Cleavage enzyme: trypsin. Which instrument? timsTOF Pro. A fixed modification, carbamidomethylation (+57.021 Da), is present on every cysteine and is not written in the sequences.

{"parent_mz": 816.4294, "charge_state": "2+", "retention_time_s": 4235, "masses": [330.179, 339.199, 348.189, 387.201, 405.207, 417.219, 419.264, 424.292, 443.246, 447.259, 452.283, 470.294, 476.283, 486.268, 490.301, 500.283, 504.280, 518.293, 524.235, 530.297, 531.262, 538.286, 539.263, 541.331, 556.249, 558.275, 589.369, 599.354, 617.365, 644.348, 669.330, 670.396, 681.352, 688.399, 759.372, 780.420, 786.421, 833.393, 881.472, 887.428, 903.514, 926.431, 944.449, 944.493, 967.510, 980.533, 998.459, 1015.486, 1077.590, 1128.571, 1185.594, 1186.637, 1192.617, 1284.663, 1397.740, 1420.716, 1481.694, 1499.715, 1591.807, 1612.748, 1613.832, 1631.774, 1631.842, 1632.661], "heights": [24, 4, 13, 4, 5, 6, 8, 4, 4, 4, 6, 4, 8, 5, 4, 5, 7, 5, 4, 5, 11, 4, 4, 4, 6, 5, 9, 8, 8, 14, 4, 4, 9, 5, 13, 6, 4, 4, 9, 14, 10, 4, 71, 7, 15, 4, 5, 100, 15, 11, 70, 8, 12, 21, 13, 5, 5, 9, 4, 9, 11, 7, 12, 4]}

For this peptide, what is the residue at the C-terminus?
It is arginine (R).

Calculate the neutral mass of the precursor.
The neutral mass is 1630.844 Da, from (m/z − 1.00728) × 2.

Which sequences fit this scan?
FSLVGIAGQDLNAGNR - high

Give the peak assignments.
- 1015.486: y10
- 944.449: y9
- 1185.594: y12
- 330.179: b3-H2O
- 1284.663: y13
- 887.428: y8
- 644.348: y6
- 1397.740: y14
- 348.189: b3
- 759.372: y7
- 1631.842: precursor
- 531.262: y5
- 1128.571: y11
- 589.369: a6
- 617.365: b6
- 476.283: a5
- 419.264: a4
- 599.354: b6-H2O
- 504.280: b5
- 417.219: y4
- 486.268: b5-H2O
- 688.399: b7
- 998.459: y10-NH3
- 447.259: b4
- 926.431: y9-H2O
- 670.396: b7-H2O

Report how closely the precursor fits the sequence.
Since the calculated m/z is 816.4286, the error works out to +0.9 ppm.

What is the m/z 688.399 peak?
m/z 688.399 represents b7, namely the first 7 residues (FSLVGIA), charge 1+.

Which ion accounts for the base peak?
The signal at m/z 1015.486 corresponds to y10, namely the last 10 residues (AGQDLNAGNR), charge 1+.

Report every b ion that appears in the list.
b3, b4, b5, b6 and b7.